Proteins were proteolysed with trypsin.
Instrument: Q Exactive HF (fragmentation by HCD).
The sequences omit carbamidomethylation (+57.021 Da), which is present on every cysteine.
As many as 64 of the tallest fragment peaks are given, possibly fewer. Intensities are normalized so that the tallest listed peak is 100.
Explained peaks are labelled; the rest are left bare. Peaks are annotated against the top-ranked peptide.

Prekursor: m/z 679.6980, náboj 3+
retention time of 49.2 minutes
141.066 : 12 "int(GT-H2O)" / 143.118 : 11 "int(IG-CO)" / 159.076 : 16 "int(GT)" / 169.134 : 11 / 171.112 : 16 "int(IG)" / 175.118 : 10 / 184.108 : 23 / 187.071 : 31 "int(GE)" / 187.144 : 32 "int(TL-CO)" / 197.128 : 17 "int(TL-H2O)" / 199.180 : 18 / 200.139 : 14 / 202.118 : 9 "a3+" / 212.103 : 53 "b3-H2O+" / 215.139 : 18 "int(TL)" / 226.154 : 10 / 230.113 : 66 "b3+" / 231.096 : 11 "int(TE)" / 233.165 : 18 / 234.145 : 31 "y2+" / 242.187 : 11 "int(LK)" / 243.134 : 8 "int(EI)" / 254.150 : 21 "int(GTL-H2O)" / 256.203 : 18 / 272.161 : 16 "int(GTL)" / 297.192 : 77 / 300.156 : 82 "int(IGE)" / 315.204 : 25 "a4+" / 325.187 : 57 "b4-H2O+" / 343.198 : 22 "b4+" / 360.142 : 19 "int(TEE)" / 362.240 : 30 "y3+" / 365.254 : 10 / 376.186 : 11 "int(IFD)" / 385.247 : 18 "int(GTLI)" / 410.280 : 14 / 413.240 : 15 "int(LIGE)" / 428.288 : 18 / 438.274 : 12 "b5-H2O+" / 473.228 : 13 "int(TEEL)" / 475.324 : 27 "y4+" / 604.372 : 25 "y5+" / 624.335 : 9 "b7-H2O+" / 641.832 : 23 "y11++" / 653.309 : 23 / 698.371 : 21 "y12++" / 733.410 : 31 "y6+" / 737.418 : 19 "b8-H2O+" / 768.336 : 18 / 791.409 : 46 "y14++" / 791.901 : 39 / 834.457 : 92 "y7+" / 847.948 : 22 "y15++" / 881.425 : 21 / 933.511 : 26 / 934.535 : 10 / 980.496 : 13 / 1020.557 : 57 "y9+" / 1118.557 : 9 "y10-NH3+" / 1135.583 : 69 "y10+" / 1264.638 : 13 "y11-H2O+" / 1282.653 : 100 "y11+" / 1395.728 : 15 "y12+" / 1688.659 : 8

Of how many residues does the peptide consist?
Its length is 19 residues.

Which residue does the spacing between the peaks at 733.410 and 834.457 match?
A gap of 101.047 fits threonine (T), residue mass 101.048.

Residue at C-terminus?
Lysine, written K.

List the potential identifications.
{"AGTLIGEIFDSVTEELKSK": "99%"}

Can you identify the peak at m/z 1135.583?
You are looking at y10+ at m/z 1135.583, which corresponds to the last 10 residues (DSVTEELKSK), charge 1+.